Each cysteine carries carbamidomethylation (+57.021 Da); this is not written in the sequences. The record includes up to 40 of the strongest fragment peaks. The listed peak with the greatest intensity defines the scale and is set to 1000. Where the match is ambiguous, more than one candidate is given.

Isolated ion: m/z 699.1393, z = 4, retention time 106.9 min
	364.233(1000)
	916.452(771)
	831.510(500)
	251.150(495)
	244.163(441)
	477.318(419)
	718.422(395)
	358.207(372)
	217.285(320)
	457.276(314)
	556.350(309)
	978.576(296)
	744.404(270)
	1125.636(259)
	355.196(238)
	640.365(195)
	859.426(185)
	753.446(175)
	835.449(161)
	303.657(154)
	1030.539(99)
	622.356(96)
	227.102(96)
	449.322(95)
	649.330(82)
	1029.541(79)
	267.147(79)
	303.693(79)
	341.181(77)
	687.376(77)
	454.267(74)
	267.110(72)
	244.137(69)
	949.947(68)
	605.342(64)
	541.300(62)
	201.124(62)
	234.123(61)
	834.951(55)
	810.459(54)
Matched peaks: y2 (244.163), y3 (358.207), y4 (457.276), y5 (556.350), y6 (687.376), y7 (744.404), y8 (859.426), y9 (916.452), y10 (1029.541), y16++ (834.951), b2 (251.150), b3 (364.233), b4 (477.318), b7 (718.422), b8 (831.510), b9 (978.576), b10 (1125.636), y3-NH3 (341.181), a4 (449.322), PE internal (227.102), PEK internal (355.196), PEKV internal (454.267), PEKVS internal (541.300), PEKVSV internal (640.365), PSGIFF internal (649.330), y10 isotope (1030.539)
Call: LHLIPSGIFFPEKVSVIGN(+0.98)GMVVNPK (0.99)
Chemical formula: C131H209N31O34S
Calculated monoisotopic mass: 2792.5299 Da
Precursor mass error: -0.6 ppm
Taxon: Streptococcus mutans
Neutral mass: 2792.528 Da

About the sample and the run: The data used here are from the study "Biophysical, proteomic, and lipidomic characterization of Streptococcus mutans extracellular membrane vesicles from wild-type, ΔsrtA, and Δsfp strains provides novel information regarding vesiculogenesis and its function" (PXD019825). Sample organism: Streptococcus mutans serotype C. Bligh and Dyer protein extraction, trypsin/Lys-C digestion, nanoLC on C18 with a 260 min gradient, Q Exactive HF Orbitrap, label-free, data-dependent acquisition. Sample details: material: cytoplasmic membrane; medium: Terleckyj defined medium; genotype: wild type. Protease: trypsin. The instrument in this experiment was Q Exactive HF.